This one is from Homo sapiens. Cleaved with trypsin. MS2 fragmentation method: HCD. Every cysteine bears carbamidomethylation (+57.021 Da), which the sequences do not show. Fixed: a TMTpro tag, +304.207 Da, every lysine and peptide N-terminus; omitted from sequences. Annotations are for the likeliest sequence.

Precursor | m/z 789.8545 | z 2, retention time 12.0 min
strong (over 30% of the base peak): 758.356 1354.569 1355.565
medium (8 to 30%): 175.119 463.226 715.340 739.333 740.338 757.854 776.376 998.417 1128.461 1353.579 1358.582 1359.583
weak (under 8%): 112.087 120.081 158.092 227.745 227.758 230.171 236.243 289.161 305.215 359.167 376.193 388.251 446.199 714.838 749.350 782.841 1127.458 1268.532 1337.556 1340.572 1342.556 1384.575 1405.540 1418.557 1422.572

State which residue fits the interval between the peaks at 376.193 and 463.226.
The gap amounts to 87.033; the matching residue is serine (S) at residue mass 87.032.

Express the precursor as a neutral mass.
Result 1577.694 Da; calc: (m/z − 1.00728) × 2.

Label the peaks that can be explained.
y1 +R	175.119
y3 +GG	289.161
y4 +S	376.193
y5 +S	463.226
y7 +FE	739.333
y10 +GSD	998.417
y11 +E	1127.458
y1-NH3	158.092
y4-NH3	359.167
y5-NH3	446.199
b5-CH4SO	776.376
p-CH4SO++	757.854
imm(R-NH3)	112.087
imm(F)	120.081
intact tag	305.215

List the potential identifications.
M[Oxidation]EGSDFESSGGR
Match confidence: near certain

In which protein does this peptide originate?
Inhibitor of growth protein 5 (ING5, Q8WYH8), residues 115 to 126.

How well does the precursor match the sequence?
Calculated m/z: 789.8549; error: -0.5 ppm.